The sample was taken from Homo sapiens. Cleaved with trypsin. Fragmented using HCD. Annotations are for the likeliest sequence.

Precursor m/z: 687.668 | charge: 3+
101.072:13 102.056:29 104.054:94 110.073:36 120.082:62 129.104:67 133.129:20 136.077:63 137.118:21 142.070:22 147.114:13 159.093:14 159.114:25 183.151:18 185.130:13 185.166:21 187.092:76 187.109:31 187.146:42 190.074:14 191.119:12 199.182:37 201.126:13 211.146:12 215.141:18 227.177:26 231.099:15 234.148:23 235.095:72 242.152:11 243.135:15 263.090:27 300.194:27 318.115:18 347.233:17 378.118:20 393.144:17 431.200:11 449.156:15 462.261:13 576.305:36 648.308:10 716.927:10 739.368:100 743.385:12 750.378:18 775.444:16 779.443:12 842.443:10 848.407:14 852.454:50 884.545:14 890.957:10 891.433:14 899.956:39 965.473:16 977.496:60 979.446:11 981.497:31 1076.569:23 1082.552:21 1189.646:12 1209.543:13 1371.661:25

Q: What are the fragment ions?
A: 147.114 y1 +K | 234.148 y2 +S | 347.233 y3 +L | 462.261 y4 +D | 576.305 y5 +N | 739.368 y6 +Y | 852.454 y7 +I | 981.497 y8 +E | 1082.552 y9 +T | 1371.661 y12 +GTM | 750.378 y13^2+ +K | 842.443 y15^2+ +AI | 899.956 y16^2+ +D | 965.473 y17^2+ +M | 263.090 b2 +MM | 378.118 b3 +D | 449.156 b4 +A | 848.407 b8 | 979.446 b9 +M | 1209.543 b11 +TE | 129.104 y1-H2O | 890.957 y16-H2O^2+ | 235.095 a2 | 185.130 AI internal | 201.126 LS internal | 215.141 EI-CO internal | 231.099 TE internal | 243.135 EI internal | 318.115 MDA internal | 393.144 YND internal | 431.200 MDAI internal | 102.056 Imm-E | 104.054 Imm-M | 136.077 Imm-Y

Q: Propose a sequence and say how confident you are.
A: MMDAIKGTMTEIYNDLSK
Confidence in the match: secure
Lower-ranked matches: none close

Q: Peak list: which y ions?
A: y1, y2, y3, y4, y5, y6, y7, y8, y9, y12, y13, y15, y16 and y17.